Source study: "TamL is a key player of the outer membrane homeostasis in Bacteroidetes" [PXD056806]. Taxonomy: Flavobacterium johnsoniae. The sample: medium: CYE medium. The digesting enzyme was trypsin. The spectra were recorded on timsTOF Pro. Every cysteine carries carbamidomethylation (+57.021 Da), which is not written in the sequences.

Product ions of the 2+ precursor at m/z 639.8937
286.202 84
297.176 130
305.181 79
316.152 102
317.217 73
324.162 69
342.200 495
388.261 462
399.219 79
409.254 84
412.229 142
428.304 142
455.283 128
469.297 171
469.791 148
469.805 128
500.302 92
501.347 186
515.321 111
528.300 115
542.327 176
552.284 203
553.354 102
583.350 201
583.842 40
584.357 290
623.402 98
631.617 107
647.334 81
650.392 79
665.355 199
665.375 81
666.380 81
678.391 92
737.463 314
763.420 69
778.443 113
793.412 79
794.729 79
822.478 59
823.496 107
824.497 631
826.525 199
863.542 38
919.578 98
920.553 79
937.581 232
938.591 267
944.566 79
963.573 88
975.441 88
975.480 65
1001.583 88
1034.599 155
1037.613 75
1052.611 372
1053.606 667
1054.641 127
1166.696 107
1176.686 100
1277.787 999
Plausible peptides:
* LIDLSVHIAGLK, 99%
Mods: none
Formula: C59H103N15O16
Theoretical neutral mass: 1277.7707 Da
Explained intensity: 43%
Observed mass: 1277.773 Da
Residues whose order the peaks leave open: V6-H7, G10-K12
Labelled peaks: 316.152 is internal DLS | 317.217 is y3 | 342.200 is b3 | 388.261 is y4 | 455.283 is b4 | 469.297 is y9^2 | 501.347 is y5 | 542.327 is b5 | 583.350 is y11^2 | 737.463 is y7 | 778.443 is b7 | 824.497 is y8 | 919.578 is y9-18 | 920.553 is y9-17 | 937.581 is y9 | 938.591 is y9 13C | 944.566 is b9-18 | 1001.583 is b10-18 | 1034.599 is y10-18 | 1052.611 is y10